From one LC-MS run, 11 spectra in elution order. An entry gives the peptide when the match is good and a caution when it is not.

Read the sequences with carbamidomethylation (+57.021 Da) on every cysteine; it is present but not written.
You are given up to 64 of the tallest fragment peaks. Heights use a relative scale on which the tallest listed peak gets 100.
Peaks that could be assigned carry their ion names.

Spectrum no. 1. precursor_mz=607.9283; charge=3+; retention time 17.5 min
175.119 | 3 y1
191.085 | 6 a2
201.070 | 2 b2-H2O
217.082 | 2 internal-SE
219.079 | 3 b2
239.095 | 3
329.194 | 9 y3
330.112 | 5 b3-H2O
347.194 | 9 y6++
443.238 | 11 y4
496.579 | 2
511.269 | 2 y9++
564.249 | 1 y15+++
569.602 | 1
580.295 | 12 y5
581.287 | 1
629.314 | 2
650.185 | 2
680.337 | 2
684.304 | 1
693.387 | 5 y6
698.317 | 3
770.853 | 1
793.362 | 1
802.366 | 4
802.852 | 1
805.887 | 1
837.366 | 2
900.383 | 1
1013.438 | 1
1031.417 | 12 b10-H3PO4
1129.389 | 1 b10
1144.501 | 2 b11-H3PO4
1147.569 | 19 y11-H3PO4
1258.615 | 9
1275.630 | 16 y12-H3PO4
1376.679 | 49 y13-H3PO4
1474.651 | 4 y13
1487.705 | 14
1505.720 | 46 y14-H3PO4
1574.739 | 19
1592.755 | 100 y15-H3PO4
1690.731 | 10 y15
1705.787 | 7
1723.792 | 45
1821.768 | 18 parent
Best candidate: MSETQGS(ph)RGDIHNPGR
Est. probability: 0.80
Could also be: MSET(ph)QGSRGDIHNPGR (confidence 0.20)
Too few site-determining ions to place the modification firmly.

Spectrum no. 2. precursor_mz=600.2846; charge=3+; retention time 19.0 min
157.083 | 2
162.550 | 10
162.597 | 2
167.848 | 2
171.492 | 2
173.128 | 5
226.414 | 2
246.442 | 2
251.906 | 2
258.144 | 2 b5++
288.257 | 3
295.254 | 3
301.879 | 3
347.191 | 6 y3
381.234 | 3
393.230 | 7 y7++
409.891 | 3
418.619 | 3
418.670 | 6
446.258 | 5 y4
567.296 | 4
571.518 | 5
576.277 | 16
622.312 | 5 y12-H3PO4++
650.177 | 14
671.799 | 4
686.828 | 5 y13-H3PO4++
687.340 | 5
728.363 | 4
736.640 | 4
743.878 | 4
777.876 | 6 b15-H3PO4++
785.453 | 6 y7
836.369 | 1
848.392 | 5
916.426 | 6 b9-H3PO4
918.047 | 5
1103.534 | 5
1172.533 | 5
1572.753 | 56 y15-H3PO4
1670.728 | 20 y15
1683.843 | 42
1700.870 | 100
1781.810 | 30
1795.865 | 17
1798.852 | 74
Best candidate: KSLEGSMNS(ph)PNKVAEK
Est. probability: 0.80
Could also be: KSLEGS(ph)MNSPNKVAEK (confidence 0.15)
Too few site-determining ions to place the modification firmly.

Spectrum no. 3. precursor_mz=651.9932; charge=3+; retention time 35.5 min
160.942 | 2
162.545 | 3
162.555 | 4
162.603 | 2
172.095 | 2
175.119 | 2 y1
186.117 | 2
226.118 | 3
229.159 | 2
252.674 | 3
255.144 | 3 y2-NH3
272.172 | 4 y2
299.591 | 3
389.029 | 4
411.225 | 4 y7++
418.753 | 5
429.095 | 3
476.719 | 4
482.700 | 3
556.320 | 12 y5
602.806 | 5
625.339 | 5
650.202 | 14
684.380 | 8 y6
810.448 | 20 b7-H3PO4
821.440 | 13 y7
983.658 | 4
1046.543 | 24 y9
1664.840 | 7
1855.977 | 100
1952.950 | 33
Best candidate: RQLS(ph)LTEPQHQANVPR
Est. probability: 0.55
Could also be: RQLSLT(ph)EPQHQANVPR (confidence 0.35)
Too few site-determining ions to place the modification firmly.

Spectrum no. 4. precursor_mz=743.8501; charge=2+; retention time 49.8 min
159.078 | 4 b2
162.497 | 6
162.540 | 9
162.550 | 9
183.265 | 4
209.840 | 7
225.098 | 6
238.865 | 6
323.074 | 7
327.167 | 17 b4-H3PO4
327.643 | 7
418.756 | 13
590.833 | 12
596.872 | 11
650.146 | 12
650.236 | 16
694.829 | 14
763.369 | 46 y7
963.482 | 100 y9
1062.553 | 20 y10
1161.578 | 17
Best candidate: SAS(ph)VVSLSTQQGSR
Est. probability: 0.70
Could also be: S(ph)ASVVSLSTQQGSR (confidence 0.20)
Too few site-determining ions to place the modification firmly.

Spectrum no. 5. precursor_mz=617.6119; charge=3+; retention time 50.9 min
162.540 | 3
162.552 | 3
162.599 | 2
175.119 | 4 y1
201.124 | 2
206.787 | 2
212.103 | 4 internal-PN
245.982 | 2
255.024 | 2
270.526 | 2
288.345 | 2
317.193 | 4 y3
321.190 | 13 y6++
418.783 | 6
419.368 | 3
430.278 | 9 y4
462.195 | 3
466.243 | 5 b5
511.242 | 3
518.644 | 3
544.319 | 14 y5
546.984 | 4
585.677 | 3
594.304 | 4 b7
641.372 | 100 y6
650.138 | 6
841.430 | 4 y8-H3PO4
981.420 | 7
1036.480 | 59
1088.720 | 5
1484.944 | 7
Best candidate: SAGHLGASSSGS(ph)MPNLAAR
Est. probability: 0.55
Could also be: SAGHLGASSS(ph)GSMPNLAAR (confidence 0.15); SAGHLGASS(ph)SGSMPNLAAR (confidence 0.15); SAGHLGAS(ph)SSGSMPNLAAR (confidence 0.10)
Too few site-determining ions to place the modification firmly.

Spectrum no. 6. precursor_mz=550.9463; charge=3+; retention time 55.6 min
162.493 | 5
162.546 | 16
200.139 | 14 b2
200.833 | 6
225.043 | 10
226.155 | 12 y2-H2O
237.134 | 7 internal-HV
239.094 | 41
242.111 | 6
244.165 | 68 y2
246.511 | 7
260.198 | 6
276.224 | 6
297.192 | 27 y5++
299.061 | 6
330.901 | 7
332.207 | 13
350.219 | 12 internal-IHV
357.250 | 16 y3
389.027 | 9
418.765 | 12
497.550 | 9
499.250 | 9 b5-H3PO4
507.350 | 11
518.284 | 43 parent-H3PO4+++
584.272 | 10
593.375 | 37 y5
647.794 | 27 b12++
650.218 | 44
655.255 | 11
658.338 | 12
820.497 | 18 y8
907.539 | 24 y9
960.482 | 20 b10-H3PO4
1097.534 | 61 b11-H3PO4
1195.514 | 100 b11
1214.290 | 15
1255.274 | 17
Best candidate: KAS(ph)ETFSGGIHVLPK
Est. probability: 0.60
Could also be: KASET(ph)FSGGIHVLPK (confidence 0.35); KASETFS(ph)GGIHVLPK (confidence 0.05)
Too few site-determining ions to place the modification firmly.

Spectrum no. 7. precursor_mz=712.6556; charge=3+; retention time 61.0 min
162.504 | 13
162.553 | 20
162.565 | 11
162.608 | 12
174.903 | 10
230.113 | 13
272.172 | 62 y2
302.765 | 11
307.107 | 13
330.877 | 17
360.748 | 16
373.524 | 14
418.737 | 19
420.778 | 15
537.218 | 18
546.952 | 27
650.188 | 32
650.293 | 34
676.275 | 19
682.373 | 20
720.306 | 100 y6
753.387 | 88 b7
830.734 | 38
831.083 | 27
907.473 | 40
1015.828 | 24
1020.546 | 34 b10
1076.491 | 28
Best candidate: AEERPVAPGLSQT(ph)PPSS(ph)PR
Est. probability: 0.60
Could also be: AEERPVAPGLS(ph)QTPPSS(ph)PR (confidence 0.20)
Too few site-determining ions to place the modification firmly.

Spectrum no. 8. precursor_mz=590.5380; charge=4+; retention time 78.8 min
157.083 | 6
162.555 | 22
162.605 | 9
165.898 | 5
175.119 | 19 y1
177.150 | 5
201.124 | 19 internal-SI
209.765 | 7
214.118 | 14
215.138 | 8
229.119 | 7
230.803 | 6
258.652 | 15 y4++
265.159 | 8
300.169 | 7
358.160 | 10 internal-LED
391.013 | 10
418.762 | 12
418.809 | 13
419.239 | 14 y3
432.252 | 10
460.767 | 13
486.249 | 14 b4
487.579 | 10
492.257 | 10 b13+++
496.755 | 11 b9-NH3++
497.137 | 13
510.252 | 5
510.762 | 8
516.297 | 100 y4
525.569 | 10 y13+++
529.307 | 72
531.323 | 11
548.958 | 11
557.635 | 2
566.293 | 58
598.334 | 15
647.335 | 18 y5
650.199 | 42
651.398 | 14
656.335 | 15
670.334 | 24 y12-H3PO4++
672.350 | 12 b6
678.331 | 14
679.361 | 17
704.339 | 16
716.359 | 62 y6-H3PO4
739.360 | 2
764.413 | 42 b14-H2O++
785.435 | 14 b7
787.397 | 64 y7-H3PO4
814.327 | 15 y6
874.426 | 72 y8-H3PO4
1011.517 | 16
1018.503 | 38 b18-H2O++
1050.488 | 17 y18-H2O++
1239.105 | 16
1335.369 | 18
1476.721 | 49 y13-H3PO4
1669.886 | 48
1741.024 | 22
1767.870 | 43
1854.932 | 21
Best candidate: KLEDVSIHSIQHSAS(ph)MPLMR
Est. probability: 0.99
Monoisotopic mass: 2358.1225 Da | Bonds covered: 9 of 19 | Residues the ladder does not order: K1-D4, V5-S6, H8-S13, L18-M19

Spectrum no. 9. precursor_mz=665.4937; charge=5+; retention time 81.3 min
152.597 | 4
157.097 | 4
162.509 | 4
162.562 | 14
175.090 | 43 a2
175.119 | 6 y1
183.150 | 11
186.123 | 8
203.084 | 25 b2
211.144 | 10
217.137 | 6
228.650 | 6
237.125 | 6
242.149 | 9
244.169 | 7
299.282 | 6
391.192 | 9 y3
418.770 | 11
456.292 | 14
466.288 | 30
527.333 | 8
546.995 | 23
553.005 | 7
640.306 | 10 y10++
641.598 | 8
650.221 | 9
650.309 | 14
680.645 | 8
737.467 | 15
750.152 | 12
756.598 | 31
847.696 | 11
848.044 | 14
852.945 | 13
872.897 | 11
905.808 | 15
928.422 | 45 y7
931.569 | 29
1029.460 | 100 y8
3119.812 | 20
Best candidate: AMLQQLHGVS(ph)MYSHDEHHITTYSWSER
Est. probability: 0.25
Could also be: AMLQQLHGVSMYS(ph)HDEHHITTYSWSER (confidence 0.20); AMLQQLHGVSMY(ph)SHDEHHITTYSWSER (confidence 0.15)
Too few site-determining ions to place the modification firmly.

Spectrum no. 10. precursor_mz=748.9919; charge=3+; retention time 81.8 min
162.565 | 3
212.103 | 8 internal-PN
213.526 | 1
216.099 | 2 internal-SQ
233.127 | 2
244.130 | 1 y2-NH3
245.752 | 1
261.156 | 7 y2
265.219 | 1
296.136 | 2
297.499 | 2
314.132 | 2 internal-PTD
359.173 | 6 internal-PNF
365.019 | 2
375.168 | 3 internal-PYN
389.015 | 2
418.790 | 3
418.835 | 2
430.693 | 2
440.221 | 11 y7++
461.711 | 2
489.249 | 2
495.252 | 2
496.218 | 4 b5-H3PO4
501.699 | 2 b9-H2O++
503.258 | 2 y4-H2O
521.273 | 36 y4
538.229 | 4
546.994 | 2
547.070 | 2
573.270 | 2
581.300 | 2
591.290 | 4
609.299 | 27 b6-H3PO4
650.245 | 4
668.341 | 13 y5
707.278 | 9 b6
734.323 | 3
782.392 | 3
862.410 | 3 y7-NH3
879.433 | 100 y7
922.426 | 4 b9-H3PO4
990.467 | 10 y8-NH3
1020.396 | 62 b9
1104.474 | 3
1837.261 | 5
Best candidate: TSTHS(ph)LPTDMSQPNFPYNK
Est. probability: 0.40
Could also be: TS(ph)THSLPTDMSQPNFPYNK (confidence 0.20); T(ph)STHSLPTDMSQPNFPYNK (confidence 0.10); TST(ph)HSLPTDMSQPNFPYNK (confidence 0.10)
Too few site-determining ions to place the modification firmly.

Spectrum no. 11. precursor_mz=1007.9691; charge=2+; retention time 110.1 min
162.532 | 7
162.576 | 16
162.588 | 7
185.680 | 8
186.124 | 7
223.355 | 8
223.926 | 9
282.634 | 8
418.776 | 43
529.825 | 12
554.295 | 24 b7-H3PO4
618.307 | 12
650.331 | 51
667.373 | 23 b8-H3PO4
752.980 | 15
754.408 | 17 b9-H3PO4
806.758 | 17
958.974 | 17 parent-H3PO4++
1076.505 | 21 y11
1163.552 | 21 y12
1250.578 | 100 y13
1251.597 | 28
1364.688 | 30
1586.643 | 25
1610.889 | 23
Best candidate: GLSGGS(ph)LLSSSGSNADDVIAK
Est. probability: 0.40
Could also be: GLS(ph)GGSLLSSSGSNADDVIAK (confidence 0.15)
Too few site-determining ions to place the modification firmly.

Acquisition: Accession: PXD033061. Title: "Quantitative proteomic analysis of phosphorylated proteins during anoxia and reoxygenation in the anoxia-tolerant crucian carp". The biological material was derived from Carassius carassius. Experimental condition: material: brain; extract: phosphopeptides (TiO2 enrichment). For digestion, trypsin was used. Instrument: Q Exactive.